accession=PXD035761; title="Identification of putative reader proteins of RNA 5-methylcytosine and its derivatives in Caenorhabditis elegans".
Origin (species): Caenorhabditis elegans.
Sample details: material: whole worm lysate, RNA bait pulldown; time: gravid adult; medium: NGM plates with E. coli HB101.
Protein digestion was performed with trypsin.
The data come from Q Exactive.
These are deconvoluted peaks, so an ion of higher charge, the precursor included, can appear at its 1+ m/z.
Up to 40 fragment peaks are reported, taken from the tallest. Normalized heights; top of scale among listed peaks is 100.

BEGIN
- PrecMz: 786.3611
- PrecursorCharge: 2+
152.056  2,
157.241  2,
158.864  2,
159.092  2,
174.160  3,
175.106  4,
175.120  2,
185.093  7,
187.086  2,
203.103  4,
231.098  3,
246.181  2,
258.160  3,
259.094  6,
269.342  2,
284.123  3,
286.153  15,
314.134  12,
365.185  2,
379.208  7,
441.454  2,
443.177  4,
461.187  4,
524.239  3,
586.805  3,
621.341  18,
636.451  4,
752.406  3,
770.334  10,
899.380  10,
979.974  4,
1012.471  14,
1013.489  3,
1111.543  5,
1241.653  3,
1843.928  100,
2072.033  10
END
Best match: TTEEVIEYMN(+0.98)DVK
ID confidence: 90%
Lower-ranked matches: nothing close
Formula: C67H106N14O27S
Matched intensity: 26%
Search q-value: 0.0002
From protein: Putative rRNA methyltransferase (CELE_H06I04.3, Q9N5N9)
Species: Caenorhabditis elegans
Observed mass: 1570.708 Da
Annotated peaks: 175.106: a2+, 185.093: b2-H2O+, 203.103: b2+, 246.181: y2+, 314.134: b3-H2O+, 443.177: b4-H2O+, 461.187: b4+, 770.334: y6+, 899.380: y7+, 1012.471: y8+, 1111.543: y9+